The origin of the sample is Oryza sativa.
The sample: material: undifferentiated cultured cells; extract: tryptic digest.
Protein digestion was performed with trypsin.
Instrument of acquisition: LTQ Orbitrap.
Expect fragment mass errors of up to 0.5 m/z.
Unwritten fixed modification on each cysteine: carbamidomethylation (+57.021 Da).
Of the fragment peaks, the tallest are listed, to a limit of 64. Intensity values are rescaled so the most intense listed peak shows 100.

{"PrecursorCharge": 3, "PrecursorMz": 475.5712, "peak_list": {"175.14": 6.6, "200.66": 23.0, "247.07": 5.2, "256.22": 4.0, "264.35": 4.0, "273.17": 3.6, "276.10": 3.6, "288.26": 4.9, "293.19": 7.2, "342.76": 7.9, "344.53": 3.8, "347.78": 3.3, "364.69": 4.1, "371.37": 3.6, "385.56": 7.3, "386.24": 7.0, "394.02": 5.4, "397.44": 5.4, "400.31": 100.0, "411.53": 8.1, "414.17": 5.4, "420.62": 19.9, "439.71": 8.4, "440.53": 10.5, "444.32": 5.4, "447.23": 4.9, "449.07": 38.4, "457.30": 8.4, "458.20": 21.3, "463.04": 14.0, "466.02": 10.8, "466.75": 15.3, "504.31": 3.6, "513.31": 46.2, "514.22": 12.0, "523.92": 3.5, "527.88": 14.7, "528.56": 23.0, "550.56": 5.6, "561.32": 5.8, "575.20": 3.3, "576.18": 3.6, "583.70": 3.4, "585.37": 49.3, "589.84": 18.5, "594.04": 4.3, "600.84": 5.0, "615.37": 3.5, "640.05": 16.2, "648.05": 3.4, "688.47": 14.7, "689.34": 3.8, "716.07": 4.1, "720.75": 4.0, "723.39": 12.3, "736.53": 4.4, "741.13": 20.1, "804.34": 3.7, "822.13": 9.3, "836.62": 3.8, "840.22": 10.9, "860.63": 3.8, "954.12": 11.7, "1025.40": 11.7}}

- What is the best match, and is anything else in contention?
  VFFDMTVGGAPAGR [0.99]

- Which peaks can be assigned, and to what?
  y1+ (175.14), y4++ (200.66), b2+ (247.07), y7++ (293.19), y8++ (342.76), b3+ (394.02), y4+ (400.31), b7-H2O++ (411.53), b7++ (420.62), b8++ (449.07), b10++ (513.31), y6+ (527.88), y7+ (585.37), y12++ (589.84), b5+ (640.05), b6+ (741.13), b7-H2O+ (822.13), b7+ (840.22), b9+ (954.12), b10+ (1025.40)

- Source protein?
  Peptidyl-prolyl cis-trans isomerase (Os02g0121300, A0A0P0VE12), residues 6 to 19.

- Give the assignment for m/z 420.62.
  The peak at m/z 420.62 is the ion b7++, which here means the first 7 residues (VFFDMTV), charge 2+.

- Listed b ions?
  b2, b3, b5, b6, b7, b8, b9 and b10.

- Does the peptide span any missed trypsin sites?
  No, none.